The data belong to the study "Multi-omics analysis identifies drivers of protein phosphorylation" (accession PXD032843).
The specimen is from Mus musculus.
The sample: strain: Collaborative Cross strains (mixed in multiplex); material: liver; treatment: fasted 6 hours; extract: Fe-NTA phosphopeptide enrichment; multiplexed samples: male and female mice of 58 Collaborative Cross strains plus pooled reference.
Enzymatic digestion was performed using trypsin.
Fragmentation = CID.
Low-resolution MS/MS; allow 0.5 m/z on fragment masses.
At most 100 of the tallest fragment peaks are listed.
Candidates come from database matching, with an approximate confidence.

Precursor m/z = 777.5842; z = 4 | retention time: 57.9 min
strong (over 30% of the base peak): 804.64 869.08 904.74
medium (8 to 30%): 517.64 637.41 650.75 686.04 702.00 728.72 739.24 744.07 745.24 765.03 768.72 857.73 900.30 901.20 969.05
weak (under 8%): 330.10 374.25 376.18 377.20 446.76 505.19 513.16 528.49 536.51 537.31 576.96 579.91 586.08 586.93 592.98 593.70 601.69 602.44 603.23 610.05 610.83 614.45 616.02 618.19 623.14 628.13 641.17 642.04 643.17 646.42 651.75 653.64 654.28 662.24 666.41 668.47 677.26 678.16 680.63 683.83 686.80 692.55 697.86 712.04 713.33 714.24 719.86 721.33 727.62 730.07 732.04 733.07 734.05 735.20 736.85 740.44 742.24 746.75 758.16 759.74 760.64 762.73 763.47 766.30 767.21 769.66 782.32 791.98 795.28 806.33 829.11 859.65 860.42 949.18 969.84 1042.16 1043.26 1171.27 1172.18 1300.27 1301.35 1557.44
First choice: [TMT6plex]-DGSEQT[Phospho]DEEAEGPFSDDEM[Oxidation]VTHK[TMT6plex]
Assignment confidence: likely
Other contenders: [TMT6plex]-DGS[Phospho]EQTDEEAEGPFSDDEM[Oxidation]VTHK[TMT6plex] - long shot
Protein: Receptor expression-enhancing protein 3 (Reep3, Q99KK1) | Location: 195-217
Fragment ions (first sequence): {"y_12^2": 804.64, "y_13^2": 869.08, "y_14^2": 904.74, "y_11^3": 517.64, "b_9^2": 650.75, "b_14^2": 901.20, "b_10-98^2": 637.41, "b_11-98^2": 702.00, "y_15^2": 969.05, "y_1": 376.18, "b_4": 618.19, "y_4": 713.33, "y_3": 614.45, "b_12": 1557.44, "a_2": 374.25, "y_1+i": 377.20}